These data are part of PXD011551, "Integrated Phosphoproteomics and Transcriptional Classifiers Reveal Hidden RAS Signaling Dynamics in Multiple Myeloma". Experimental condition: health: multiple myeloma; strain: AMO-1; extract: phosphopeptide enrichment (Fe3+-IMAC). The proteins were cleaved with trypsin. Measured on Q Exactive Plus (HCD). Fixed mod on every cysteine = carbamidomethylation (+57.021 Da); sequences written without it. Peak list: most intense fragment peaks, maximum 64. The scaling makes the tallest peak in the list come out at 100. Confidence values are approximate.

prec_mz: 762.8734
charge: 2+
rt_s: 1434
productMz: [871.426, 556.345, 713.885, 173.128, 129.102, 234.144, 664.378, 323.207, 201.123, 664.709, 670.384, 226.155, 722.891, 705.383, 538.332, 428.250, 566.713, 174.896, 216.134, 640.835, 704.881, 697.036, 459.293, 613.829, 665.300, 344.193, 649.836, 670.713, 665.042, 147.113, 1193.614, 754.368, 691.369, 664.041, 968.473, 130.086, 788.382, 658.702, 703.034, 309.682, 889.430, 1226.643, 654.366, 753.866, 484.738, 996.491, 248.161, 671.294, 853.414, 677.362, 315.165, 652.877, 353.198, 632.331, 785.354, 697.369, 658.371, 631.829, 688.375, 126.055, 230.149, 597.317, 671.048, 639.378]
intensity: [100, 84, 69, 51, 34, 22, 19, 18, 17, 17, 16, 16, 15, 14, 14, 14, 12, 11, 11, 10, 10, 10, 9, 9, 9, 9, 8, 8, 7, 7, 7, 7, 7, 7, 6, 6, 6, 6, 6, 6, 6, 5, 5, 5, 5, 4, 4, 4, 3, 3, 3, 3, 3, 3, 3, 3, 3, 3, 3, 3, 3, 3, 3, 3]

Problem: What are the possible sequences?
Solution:
#1 TVNSTRET[+79.9663]PPKSK (0.98)

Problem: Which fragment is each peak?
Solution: 129.102 y(1)-H2O | 130.086 y(1)-NH3 | 147.113 y(1) | 173.128 a(2) | 201.123 b(2) | 216.134 y(2)-H2O | 226.155 PK internal | 234.144 y(2) | 315.165 b(3) | 323.207 PPK internal | 459.293 y(4) | 484.738 b(9)-H3PO4²⁺ | 538.332 y(5)-H2O | 556.345 y(5) | 597.317 b(11)-H3PO4²⁺ | 613.829 y(11)-H3PO4²⁺ | 639.378 y(6)-H3PO4 | 640.835 b(12)-H3PO4²⁺ | 713.885 precursor-H3PO4²⁺ | 753.866 precursor-H2O²⁺ | 754.368 precursor-H2O²⁺ 13C | 788.382 b(7) | 871.426 b(8)-H3PO4 | 968.473 b(9)-H3PO4 | 1226.643 y(11)-H3PO4

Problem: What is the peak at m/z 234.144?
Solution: m/z 234.144 is y(2): the last 2 residues (SK), charge 1+.

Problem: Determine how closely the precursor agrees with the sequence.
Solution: From the calculated m/z, 762.8745, an error of -1.5 ppm follows.

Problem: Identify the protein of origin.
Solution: Heterochromatin protein 1-binding protein 3 (HP1BP3, Q5SSJ5), residues 44 to 56.